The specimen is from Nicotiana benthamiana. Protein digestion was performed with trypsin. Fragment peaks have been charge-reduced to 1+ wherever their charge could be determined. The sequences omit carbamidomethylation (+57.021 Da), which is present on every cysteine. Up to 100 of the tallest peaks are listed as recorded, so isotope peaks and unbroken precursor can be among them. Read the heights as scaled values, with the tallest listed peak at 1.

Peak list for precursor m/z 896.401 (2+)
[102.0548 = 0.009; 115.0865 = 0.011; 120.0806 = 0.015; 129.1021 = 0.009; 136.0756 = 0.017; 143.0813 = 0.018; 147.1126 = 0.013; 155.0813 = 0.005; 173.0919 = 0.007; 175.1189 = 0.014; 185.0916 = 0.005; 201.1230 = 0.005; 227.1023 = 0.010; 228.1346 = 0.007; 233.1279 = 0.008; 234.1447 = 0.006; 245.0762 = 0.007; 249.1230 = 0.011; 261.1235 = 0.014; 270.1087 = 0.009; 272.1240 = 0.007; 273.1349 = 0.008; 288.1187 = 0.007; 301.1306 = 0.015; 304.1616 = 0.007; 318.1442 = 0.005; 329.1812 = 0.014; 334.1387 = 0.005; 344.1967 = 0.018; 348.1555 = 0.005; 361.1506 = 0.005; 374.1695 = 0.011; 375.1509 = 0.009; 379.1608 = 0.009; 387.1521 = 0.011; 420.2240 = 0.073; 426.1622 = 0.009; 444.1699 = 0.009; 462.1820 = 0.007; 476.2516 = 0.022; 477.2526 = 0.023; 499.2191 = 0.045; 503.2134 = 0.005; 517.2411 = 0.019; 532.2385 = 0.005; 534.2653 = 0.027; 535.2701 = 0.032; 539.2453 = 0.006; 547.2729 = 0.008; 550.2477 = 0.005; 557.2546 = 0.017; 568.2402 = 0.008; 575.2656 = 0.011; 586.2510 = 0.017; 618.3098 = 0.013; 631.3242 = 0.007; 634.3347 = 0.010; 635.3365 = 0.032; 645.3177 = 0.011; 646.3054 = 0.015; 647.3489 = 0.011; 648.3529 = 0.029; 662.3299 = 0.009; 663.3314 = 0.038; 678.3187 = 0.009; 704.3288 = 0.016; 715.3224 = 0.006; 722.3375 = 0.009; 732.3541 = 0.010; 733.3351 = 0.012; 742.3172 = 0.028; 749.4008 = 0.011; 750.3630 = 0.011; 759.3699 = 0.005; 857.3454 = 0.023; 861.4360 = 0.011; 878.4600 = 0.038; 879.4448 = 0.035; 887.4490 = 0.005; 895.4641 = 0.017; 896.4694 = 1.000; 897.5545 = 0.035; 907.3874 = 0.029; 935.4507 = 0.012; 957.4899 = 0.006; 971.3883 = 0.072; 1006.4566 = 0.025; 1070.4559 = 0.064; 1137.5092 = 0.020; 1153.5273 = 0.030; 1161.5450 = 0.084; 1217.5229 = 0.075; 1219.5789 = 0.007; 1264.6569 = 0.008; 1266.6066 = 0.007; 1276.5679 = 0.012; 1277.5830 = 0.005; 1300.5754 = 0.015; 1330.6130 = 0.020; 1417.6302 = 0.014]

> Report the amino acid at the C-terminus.
Arginine, i.e. R.

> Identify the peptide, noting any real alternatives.
1. ATDSSLFVNDGSFM(+15.99)ER, very likely

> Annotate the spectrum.
- 102.05: imm E
- 120.08: imm F
- 155.08: b2-18
- 173.09: b2
- 175.12: y1
- 270.11: b3-18
- 288.12: b3
- 304.16: y2
- 375.15: b4
- 444.17: b5-18
- 462.18: b5
- 534.27: y4-64
- 547.27: a6
- 557.25: b6-18
- 575.27: b6
- 678.32: y6-64
- 704.33: b7-18
- 722.34: b7
- 742.32: y6
- 857.35: y7
- 907.39: y8-64
- 935.45: b9
- 971.39: y8
- 1006.46: y9-64
- 1070.46: y9
- 1153.53: y10-64
- 1217.52: y10
- 1266.61: y11-64
- 1330.61: y11
- 1417.63: y12

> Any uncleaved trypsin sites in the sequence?
Count: 0.

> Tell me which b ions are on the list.
b2, b3, b4, b5, b6, b7 and b9.

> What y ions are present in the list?
y1, y2, y6, y7, y8, y9, y10, y11 and y12.

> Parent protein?
SURP and G-patch domain-containing protein 1-like protein (LOC104210440, A0A1U7UY20, Nicotiana sylvestris), residues 4 to 19; the same sequence is also encoded elsewhere (other genes: 2).